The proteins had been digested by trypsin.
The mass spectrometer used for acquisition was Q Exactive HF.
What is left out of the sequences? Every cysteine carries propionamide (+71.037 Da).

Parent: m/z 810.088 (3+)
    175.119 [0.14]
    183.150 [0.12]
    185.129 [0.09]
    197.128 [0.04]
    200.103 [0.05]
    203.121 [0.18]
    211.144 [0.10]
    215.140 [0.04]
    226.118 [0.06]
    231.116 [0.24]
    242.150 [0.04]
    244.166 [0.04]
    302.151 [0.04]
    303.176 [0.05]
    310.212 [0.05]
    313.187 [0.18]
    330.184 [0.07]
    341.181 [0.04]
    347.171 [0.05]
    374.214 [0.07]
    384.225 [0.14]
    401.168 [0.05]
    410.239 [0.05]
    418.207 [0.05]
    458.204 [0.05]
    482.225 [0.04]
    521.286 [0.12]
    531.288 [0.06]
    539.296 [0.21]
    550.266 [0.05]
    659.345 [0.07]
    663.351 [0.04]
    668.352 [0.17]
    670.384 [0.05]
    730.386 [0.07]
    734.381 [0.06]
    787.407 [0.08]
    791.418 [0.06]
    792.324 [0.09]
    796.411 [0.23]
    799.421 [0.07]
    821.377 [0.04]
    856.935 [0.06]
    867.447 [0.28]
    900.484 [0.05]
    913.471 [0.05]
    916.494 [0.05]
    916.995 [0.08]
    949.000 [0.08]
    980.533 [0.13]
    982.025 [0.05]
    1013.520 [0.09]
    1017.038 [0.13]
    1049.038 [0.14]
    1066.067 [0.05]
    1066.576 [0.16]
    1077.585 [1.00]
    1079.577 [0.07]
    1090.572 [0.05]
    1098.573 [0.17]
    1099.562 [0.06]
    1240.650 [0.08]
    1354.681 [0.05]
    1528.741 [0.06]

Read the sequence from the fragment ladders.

Precursor m/z 810.088, charge 3+, neutral mass 2427.242 Da.

Take water plus a proton (19.018) as the start and read the y series from the C-terminus:
y1 175.119: +156.101 = R
y? 303.176: +128.057 = possibly Q, or A + G (order not shown)
y? 374.214: +71.038 = A
y? 521.286: +147.072 = F
y? 668.352: +147.066 = F
y? 796.411: +128.059 = Q
y? 867.447: +71.036 = A
y? 980.533: +113.086 = L/I
y? 1077.585: +97.052 = P
y? 1240.650: +163.065 = Y
y? 1354.681: +114.031 = N
y? 1528.741: +174.060 = a gap consistent with C(+71.04), or S + S
From the last y ion to the whole peptide (MH+): 899.51 = an unread stretch

b ions: N-terminus first, starting mass one proton (1.007):
b2 185.129: +184.122 = possibly A + L/I (order not shown)
b3 313.187: +128.058 = Q
b4 384.225: +71.038 = A
b5 531.288: +147.063 = F
b? 659.345: +128.057 = possibly Q, or A + G (order not shown)
b? 730.386: +71.041 = A
b? 787.407: +57.021 = G
b? 900.484: +113.077 = L/I

These singly charged ions give only part of the sequence: [gap 184.122]QAF[gap 128.057]AGL[gap 174.060]NYPLAQFFA[gap 128.057]R. Leu and Ile weigh the same, so both are written L.

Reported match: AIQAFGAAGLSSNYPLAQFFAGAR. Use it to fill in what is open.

184.122 Da is AI, whose residues add up to 184.121.
128.057 Da is GA, whose residues add up to 128.059.
174.060 Da is SS, whose residues add up to 174.064.
128.057 Da is GA, whose residues add up to 128.059.
The peptide's calculated mass is 2427.234 Da.

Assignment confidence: near certain
Fragment assignments: 175.119 is y1, 183.150 is internal PL-CO, 185.129 is b2, 200.103 is internal QA, 211.144 is internal PL, 242.150 is internal IQ, 303.176 is y3, 313.187 is b3, 347.171 is internal QAF, 374.214 is y4, 384.225 is b4, 410.239 is internal PLAQ, 521.286 is y5, 531.288 is b5, 539.296 is y10 2+, 659.345 is b7, 668.352 is y6, 730.386 is b8, 787.407 is b9, 796.411 is y7, 867.447 is y8, 900.484 is b10, 980.533 is y9, 1077.585 is y10, 1240.650 is y11, 1354.681 is y12, 1528.741 is y14